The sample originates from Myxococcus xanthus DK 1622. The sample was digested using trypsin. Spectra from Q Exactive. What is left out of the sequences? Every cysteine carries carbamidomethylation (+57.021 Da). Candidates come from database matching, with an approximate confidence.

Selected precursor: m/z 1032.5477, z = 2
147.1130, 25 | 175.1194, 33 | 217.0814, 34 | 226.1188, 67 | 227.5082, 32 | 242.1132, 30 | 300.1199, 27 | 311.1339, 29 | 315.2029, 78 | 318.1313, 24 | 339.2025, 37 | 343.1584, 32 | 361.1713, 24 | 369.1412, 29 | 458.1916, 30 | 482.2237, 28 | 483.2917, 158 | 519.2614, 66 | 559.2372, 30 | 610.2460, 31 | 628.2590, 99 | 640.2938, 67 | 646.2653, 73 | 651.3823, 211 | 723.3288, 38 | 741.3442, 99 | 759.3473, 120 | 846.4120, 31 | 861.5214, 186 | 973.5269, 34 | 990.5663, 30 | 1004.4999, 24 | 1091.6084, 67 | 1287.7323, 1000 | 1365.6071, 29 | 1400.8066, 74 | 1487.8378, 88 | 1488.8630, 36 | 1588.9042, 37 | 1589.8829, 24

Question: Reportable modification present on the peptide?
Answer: Modifications to report: none.

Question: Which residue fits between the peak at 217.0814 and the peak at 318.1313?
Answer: Delta = 101.0499; match: threonine (T) (residue mass 101.0477).

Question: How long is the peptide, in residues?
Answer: Residues: 21.

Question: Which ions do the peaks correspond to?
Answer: 147.11 [y1], 217.08 [b2], 300.12 [b3-H2O], 315.20 [y3], 318.13 [b3], 361.17 [internal TSAT], 458.19 [b5-H2O], 483.29 [y5], 559.24 [b6-H2O], 646.27 [b7-H2O], 651.38 [y7], 759.35 [b8-H2O], 861.52 [y9], 973.53 [y10-NH3], 990.57 [y10], 1091.61 [y11], 1287.73 [y13], 1400.81 [y14], 1487.84 [y15], 1588.90 [y16]

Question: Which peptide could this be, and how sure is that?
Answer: SETSATSLPVTEPLPAPAPAK 0.99

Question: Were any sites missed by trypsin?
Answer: Missed cleavages: none.

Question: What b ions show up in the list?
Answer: b2 and b3.

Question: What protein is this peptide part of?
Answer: Dual-specificity RNA methyltransferase RlmN 2 (rlmN2, Q1D6I6), residues 2 to 22.